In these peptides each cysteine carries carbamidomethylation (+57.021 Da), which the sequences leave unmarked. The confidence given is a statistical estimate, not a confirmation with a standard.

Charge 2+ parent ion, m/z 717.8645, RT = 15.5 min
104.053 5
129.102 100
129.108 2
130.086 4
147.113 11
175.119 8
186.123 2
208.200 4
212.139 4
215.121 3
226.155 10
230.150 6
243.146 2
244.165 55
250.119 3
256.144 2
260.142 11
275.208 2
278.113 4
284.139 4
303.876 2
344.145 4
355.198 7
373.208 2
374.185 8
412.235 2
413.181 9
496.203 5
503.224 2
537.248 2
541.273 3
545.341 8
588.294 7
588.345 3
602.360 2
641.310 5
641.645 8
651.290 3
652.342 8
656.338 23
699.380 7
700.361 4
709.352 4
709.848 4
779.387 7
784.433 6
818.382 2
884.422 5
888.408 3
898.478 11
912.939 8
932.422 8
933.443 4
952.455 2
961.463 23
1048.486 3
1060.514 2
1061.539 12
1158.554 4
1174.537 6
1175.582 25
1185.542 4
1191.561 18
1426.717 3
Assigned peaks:
129.102,y1-H2O
244.165,y2
1175.582,y9
656.338,y5
1191.561,b9
1061.539,y8
260.142,b2
147.113,y1
898.478,y7
226.155,y2-H2O
413.181,internal-PWE
652.342,y10 2+
374.185,b3
355.198,y3-H2O
779.387,b6
588.294,y9 2+
784.433,y6
1174.537,b9-NH3
104.053,imm(M)
709.848,p-NH3 2+ isotope
284.139,internal-PW
130.086,y1-NH3
709.352,p-NH3 2+
1158.554,y9-NH3
278.113,internal-NY
541.273,y4-H2O
651.290,b5
250.119,internal-NY-CO
243.146,internal-KN
537.248,b4
373.208,y3
256.144,internal-PW-CO
412.235,internal-KPW
Peptide candidates:
1. MKNYNKPWEPK - confident
PTMs: none
Theoretical neutral mass: 1433.7126 Da
Mass error: +1.3 ppm
Share of listed intensity explained: 72%
Bonds covered: 9 of 10
Source protein: ATP synthase F(0) complex subunit 8 (MT-ATP8, P03928)
Position in protein: 44-54
Precursor neutral mass: 1433.714 Da
Residues the ladder does not order: P7-W8

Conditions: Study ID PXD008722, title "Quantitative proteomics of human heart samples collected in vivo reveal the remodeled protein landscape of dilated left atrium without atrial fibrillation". Biological source: Homo sapiens. Sample details: material: right atrium biopsy; clinical group: mitral valve regurgitation; fraction: 6. Protease for the digest: trypsin. Spectra were recorded on Q Exactive using HCD fragmentation.